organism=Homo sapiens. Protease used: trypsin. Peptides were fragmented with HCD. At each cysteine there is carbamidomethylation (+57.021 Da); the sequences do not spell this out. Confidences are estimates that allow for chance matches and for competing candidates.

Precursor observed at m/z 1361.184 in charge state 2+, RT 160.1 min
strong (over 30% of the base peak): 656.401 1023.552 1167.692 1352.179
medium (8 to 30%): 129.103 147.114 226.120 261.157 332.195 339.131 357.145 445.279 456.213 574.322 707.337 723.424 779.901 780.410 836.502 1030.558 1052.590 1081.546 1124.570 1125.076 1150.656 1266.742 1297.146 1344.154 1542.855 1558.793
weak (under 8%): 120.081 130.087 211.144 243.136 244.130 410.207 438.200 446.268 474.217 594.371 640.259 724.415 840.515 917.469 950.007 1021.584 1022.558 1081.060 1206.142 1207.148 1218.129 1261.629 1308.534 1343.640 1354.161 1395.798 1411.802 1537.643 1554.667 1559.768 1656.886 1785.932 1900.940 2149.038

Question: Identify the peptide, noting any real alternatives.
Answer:
1) EASSVSDFNQNFEVPNRIIEIANK | secure

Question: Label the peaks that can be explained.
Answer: immonium F (120.081), y1-H2O (129.103), y1-NH3 (130.087), y1 (147.114), internal IE (243.136), y2-NH3 (244.130), y2 (261.157), y3 (332.195), b4-H2O (357.145), y4 (445.279), b5-H2O (456.213), b5 (474.217), y5 (574.322), internal PNRII (594.371), y16^2 (950.007), y17^2 (1023.552), y18^2 (1081.060), y19^2 (1124.570), y19^2 M+1 (1125.076), y10-NH3 (1150.656), y10 (1167.692), y11 (1266.742), b12-H2O (1308.534), p-H2O^2 (1352.179), y12 (1395.798), b14-NH3 (1537.643), y13 (1542.855), b14 (1554.667), y14 (1656.886)

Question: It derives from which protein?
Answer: Myeloid cell nuclear differentiation antigen (MNDA, P41218), residues 282 to 305.

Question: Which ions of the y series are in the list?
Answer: y1, y2, y3, y4, y5, y10, y11, y12, y13, y14, y16, y17, y18 and y19.